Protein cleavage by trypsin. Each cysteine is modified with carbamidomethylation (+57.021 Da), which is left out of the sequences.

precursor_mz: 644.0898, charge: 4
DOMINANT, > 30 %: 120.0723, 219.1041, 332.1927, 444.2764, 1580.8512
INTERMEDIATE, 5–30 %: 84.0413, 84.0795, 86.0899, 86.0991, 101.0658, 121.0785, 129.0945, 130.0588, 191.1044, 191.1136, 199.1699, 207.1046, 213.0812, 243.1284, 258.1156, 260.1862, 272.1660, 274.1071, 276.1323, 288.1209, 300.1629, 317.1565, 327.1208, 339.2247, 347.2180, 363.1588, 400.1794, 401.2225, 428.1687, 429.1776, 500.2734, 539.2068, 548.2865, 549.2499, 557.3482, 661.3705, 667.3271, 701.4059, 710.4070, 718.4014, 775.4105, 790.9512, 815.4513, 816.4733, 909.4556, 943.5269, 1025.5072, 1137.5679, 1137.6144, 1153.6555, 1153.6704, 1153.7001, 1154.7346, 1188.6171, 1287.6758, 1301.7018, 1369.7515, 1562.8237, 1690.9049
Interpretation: AFILWSFQPDNTPLKEEIPSIK - probable
Matched intensity: 33% | Bond coverage: 7 of 21 | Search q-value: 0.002 | Protein match: Cyclic dehypoxanthine futalosine synthase (mqnC, A0AB74KMV3) | Protein positions: 261-282 | Measured neutral mass: 2572.330 Da
Peak labels:
444.2764 y4
815.4513 y7
943.5269 y8
1153.6704 y10
1580.8512 y14
332.1927 b3
718.4014 b6
1562.8237 y14-H2O
1690.9049 y15-H2O
191.1136 a2
710.4070 int(PLKEEI)
84.0795 immonium K-NH3
86.0991 immonium L/I